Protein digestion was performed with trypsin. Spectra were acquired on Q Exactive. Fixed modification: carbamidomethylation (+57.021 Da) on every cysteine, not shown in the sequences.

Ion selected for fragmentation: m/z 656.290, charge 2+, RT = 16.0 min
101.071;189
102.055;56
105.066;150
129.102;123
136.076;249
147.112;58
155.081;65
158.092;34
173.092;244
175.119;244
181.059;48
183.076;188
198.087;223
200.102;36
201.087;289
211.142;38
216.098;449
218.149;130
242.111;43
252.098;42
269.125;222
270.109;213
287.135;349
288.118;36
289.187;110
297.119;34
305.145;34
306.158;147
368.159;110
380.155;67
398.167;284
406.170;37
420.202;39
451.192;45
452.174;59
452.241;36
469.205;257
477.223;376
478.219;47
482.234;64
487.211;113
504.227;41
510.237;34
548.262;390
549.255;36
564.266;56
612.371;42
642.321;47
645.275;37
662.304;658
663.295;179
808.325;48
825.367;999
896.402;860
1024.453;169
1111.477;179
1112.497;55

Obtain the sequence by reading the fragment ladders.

The neutral mass is 1310.565 Da for the 2+ precursor at m/z 656.290.

For the y series, read from the C-terminus and start from water plus a proton (19.018):
y1 175.119: +156.101 = R
y2 306.158: +131.039 = M
y3 420.202: +114.044 = N
y4 477.223: +57.021 = G
y5 548.262: +71.039 = A
y6 662.304: +114.042 = N
y7 825.367: +163.063 = Y
y8 896.402: +71.035 = A
y9 1024.453: +128.051 = Q
From the final y ion to the whole peptide (MH+): 287.12 = a gap (could be T + W, in either order)

Take a proton (1.007) as the start and read the b series from the N-terminus:
b2 201.087: +200.080 = a gap (could be A + E, in either order)
b3 288.118: +87.031 = S
b5 487.211: +199.093 = a gap (could be A + Q, in either order)

What the steps support is [gap 200.080]SQAYNAGNMR; they leave the rest open.

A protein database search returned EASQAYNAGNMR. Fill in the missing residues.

Gap 200.080 -> EA (200.080)
Whole peptide: calculated 1310.567 Da, measured 1310.565.

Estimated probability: 99%
Peak annotations:
- 101.071: immonium Q
- 102.055: a1
- 136.076: immonium Y
- 158.092: y1-NH3
- 173.092: a2
- 175.119: y1
- 183.076: b2-H2O
- 198.087: internal-SQ-H2O
- 200.102: internal-QA
- 201.087: b2
- 216.098: internal-SQ
- 269.125: internal-ASQ-H2O
- 270.109: b3-H2O
- 287.135: internal-ASQ
- 288.118: b3
- 306.158: y2
- 398.167: b4-H2O
- 406.170: internal-YNAG
- 420.202: y3
- 469.205: b5-H2O
- 477.223: y4
- 487.211: b5
- 504.227: y9-NH3++
- 548.262: y5
- 645.275: y6-NH3
- 662.304: y6
- 825.367: y7
- 896.402: y8
- 1024.453: y9